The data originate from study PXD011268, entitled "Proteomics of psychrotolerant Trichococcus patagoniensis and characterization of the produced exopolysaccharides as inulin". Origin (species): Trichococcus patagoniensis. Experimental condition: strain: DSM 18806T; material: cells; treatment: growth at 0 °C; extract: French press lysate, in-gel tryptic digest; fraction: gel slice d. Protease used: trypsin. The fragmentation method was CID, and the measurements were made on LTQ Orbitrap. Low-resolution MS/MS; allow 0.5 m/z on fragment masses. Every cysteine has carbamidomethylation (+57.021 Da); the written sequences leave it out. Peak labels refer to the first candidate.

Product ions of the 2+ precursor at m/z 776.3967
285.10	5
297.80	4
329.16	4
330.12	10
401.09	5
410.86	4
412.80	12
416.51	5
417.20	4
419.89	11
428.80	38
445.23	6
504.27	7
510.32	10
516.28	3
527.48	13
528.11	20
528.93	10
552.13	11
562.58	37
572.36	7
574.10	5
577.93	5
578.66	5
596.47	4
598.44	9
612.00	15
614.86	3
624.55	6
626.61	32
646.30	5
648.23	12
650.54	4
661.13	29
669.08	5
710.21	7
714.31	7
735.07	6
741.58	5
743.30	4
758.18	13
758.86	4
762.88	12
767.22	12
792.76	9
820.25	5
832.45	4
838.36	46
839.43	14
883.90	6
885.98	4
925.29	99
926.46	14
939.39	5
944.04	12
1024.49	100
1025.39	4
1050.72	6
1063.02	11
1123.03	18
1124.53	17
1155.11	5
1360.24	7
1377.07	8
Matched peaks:
y6: 626.61
y8: 838.36
y8^2: 419.89
y9: 925.29
y10: 1024.49
y11^2: 562.58
y12^2: 612.00
b3: 330.12
b4: 428.80
b5: 528.11
b7: 714.31
y8-H2O: 820.25
b5-H2O: 510.32
a4: 401.09
precursor-H2O^2: 767.22
y8 M+1: 839.43
y10 M+1: 1025.39
Shortlist:
#1 DDVVVVSPDHGGVTR - firm
Modified residues: none | Elemental formula: C65H106N20O24 | Calculated monoisotopic mass: 1550.7689 Da | Intensity explained: 56% | Cleavages seen: 6 of 14 | Source protein: Ribose-phosphate pyrophosphokinase (prs, A0A2T5IPA8) | Protein positions: 169-183 | Organism: Trichococcus patagoniensis | Precursor neutral mass: 1550.779 Da | Order not shown by the fragments: D1-V3, P8-D9, H10-R15